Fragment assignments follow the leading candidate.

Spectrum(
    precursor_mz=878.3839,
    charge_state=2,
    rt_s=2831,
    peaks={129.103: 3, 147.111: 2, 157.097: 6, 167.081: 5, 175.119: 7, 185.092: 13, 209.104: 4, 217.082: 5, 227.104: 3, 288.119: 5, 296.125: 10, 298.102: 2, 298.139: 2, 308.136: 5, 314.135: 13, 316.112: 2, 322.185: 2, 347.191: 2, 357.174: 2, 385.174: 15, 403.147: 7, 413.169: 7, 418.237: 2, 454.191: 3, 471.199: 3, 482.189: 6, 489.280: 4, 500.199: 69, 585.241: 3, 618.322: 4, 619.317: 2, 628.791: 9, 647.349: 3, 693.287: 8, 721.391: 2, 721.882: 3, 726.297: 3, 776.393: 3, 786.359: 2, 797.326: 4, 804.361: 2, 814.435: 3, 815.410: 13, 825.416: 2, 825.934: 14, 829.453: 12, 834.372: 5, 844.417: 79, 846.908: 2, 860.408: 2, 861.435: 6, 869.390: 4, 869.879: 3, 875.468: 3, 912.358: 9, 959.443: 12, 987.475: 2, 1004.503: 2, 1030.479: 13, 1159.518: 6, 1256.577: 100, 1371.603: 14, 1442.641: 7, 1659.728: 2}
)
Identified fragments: 175.119 is y1+, 418.237 is y4+, 489.280 is y5+, 618.322 is y6+, 844.417 is y8+, 959.443 is y9+, 1030.479 is y10+, 1159.518 is y11+, 1256.577 is y12+, 628.791 is y12++, 1371.603 is y13+, 1442.641 is y14+, 185.092 is b2+, 314.135 is b3+, 385.174 is b4+, 500.199 is b5+, 726.297 is b7+, 797.326 is b8+, 912.358 is b9+, 167.081 is b2-H2O+, 296.125 is b3-H2O+, 482.189 is b5-H2O+, 157.097 is a2+, 357.174 is a4+, 869.390 is parent-H2O++, 869.879 is parent-NH3++, 217.082 is int(SE), 227.104 is int(PE), 288.119 is int(SEA), 298.102 is int(EAD-H2O), 298.139 is int(PEA), 316.112 is int(EAD), 403.147 is int(SEAD), 413.169 is int(EADP)
First choice: PSEADPEADPEEATAAR
Certainty: 0.99
Other candidates: none
Modifications: none
Calculated mass: 1754.7595 Da
Explained intensity: 79%
Bonds covered: 12 of 16
Protein match: Protein AATF (AATF, Q9NY61)
Position in protein: 19-35
Protein's organism: Homo sapiens
Observed mass: 1754.753 Da
Residues the ladder does not order: P1-S2, P10-E11, T14-A16

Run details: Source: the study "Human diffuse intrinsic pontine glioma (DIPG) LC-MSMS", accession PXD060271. Sample species: Homo sapiens. Proteolytic enzyme: trypsin. Mass spectrometer: Q Exactive HF. Fragmentation method: HCD.